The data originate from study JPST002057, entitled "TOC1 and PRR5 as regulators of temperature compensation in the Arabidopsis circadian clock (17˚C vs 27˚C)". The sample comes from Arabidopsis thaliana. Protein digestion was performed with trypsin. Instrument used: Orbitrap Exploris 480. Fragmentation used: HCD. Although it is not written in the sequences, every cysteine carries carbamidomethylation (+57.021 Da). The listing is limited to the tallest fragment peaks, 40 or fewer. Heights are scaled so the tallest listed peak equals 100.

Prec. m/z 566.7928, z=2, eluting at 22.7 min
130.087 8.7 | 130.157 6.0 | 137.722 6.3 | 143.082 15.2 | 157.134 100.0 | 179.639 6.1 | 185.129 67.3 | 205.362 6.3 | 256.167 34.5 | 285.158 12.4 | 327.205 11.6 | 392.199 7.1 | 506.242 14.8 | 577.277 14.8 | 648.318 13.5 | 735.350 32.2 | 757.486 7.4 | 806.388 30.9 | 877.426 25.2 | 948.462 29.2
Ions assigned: {"y3": 392.199, "y4": 506.242, "y5": 577.277, "y6": 648.318, "y7": 735.350, "y8": 806.388, "y9": 877.426, "y10": 948.462, "b2": 185.129, "b3": 256.167, "b4": 327.205, "y1-NH3": 130.087, "a2": 157.134, "int AA": 143.082}
Ranked matches:
  AIAAASAANNMK (0.99)
PTMs: none; Formula: C46H81N15O16S; Theoretical neutral mass: 1131.5706 Da; Error: +0.4 ppm; Matched intensity: 90%; Cleavages seen: 8 of 11; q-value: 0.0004